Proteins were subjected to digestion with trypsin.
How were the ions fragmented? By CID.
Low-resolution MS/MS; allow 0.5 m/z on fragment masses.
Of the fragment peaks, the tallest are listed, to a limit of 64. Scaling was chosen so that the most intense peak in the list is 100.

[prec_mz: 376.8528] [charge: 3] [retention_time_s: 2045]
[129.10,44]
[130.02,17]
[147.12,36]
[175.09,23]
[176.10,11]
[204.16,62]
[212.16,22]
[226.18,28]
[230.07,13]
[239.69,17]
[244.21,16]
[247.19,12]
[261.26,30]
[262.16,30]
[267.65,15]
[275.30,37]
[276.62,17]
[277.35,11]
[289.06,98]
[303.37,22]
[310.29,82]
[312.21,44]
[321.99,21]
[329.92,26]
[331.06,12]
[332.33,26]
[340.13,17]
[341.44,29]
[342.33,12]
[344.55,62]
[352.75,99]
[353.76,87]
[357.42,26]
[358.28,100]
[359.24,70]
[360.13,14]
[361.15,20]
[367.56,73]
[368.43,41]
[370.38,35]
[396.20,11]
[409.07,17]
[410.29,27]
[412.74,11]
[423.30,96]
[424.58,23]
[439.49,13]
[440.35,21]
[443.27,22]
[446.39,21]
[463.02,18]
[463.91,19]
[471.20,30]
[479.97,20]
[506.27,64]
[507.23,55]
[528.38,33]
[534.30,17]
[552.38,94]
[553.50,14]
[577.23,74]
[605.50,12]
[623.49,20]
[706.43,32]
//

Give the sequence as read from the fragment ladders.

The precursor ion (m/z 376.8528, charge 3+) has a neutral mass of 1127.537 Da.

y series (read from the C-terminus; start 19.018, water plus a proton):
y1 147.12: +128.10 = K/Q
y2 310.29: +163.17 = Y
y3 423.30: +113.01 = L/I
y4 552.38: +129.08 = E
y5 623.49: +71.11 = A
MH+ minus the last y ion: 505.05 = an open gap

In the b series, reading runs from the N-terminus and begins at a proton (1.007):
b2 244.21: +243.20 = tentatively D + K/Q, or E + N, or G + W, or R + S, order unknown
b4 506.27: +262.06 = tentatively D + F, or D + M(+15.99), or M + M, or V + Y, order unknown
b5 577.23: +70.96 = A
b6 706.43: +129.20 = E
From the final b ion to the whole peptide (MH+ minus water): 404.10 = an open gap

From these steps alone: [gap 243.20][gap 262.06]AELY(K/Q). L stands for leucine or isoleucine, which have the same mass.

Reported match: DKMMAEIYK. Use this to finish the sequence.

243.20: DK, 243.122 by calculation
262.06: MM, 262.081 by calculation
Its calculated mass is 1127.536 Da, and the precursor gives 1127.537.

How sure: confident, 99%
Annotated peaks: 147.12 = y1, 226.18 = b2-18, 244.21 = b2, 276.62 = y4^2+, 289.06 = b5^2+, 310.29 = y2, 312.21 = y5^2+, 410.29 = b7^2+, 423.30 = y3, 443.27 = y7^2+, 506.27 = b4, 552.38 = y4, 553.50 = y4 13C, 577.23 = b5, 623.49 = y5, 706.43 = b6